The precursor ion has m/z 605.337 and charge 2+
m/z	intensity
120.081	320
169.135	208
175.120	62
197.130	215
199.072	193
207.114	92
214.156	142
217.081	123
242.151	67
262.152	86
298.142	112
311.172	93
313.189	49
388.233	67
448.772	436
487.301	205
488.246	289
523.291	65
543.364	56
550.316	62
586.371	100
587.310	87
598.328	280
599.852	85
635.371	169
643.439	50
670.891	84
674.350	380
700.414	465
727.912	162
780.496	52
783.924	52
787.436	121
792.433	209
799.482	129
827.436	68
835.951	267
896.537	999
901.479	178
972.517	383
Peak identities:
y1	175.120
y5	543.364
Top candidate: SDVEHVALLAR [0.60]
Observed mass: 1208.659 Da

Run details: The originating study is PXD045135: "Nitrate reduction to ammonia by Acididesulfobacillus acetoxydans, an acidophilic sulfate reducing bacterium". The sample was prepared from Acididesulfobacillus acetoxydans. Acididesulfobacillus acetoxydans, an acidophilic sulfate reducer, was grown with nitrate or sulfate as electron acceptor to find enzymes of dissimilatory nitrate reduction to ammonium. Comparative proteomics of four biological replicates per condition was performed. Sample details: strain: DSM 29876; material: cells; medium: anoxic basal medium with glycerol and yeast extract; time: mid-exponential phase; treatment: nitrate as electron acceptor (20 mM nitrate). Cleaved with trypsin. Instrument: Orbitrap Exploris 480 (fragmentation by HCD).